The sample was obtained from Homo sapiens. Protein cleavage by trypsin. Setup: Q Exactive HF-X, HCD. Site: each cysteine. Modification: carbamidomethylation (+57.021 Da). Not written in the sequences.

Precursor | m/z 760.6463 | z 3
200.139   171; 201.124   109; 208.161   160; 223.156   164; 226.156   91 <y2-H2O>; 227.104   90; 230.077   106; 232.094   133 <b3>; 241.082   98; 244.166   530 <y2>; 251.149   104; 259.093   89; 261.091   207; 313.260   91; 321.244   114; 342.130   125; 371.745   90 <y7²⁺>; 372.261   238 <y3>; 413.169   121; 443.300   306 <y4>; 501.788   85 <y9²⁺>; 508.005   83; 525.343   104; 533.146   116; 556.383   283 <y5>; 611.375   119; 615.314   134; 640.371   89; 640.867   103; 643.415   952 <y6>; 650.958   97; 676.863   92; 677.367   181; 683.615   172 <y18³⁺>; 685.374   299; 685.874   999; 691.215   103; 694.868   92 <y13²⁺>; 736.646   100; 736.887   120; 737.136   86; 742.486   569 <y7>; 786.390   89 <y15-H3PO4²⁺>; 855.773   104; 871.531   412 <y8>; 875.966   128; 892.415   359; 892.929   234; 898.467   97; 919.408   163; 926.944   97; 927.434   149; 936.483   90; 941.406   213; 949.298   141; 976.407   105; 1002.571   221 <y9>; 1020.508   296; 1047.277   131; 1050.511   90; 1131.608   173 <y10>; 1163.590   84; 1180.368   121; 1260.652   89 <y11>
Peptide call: SGSPS(+79.97)DNS(+79.97)GAEEMEVSLAKPK (confidence 75%) or SGS(+79.97)PSDNS(+79.97)GAEEMEVSLAKPK (confidence 15%)
Localization is not certain.
From protein: RAC-alpha serine/threonine-protein kinase (AKT1, P31749)
Protein's organism: Homo sapiens
Neutral mass: 2278.917 Da